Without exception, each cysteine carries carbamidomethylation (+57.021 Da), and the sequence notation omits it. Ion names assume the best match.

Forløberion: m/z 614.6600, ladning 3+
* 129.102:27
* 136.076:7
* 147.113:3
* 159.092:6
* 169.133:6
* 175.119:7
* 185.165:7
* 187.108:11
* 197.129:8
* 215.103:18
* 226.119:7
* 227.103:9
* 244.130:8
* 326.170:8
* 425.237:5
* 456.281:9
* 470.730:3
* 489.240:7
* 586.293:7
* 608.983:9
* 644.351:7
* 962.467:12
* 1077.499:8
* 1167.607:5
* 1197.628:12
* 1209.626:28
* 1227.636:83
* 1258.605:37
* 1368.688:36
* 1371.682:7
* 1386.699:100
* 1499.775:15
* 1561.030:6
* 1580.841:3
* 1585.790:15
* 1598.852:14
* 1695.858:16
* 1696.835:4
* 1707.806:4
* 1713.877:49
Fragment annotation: 1386.699 y12; 1713.877 y15; 1368.688 y12-H2O; 129.102 y1-H2O; 215.103 int DV; 1695.858 b15; 1499.775 y13; 1598.852 y14; 187.108 int DV-CO; 608.983 p-NH3+++; 227.103 b2-NH3; 456.281 b4; 1077.499 y9; 244.130 b2; 197.129 int PV; 326.170 b3-NH3; 136.076 imm(Y); 226.119 b2-H2O; 169.133 int PV-CO; 425.237 int DVIP; 1580.841 y14-H2O; 147.113 y1
Potential peptides:
- KDVIPVIDLLPFGYSK + a calcium ion in place of two protons (+37.947 Da) (site open) | 0.25

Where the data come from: Origin (species): Verticillium dahliae JR2. Experimental condition: strain: JR2; material: mycelium; medium: simulated xylem medium; time: 2 days; extract: GFP pull-down eluate. enzyme=trypsin. Acquisition was done on Q Exactive HF. Multiply charged fragments may be listed at their singly charged m/z, since the data were charge-deconvoluted.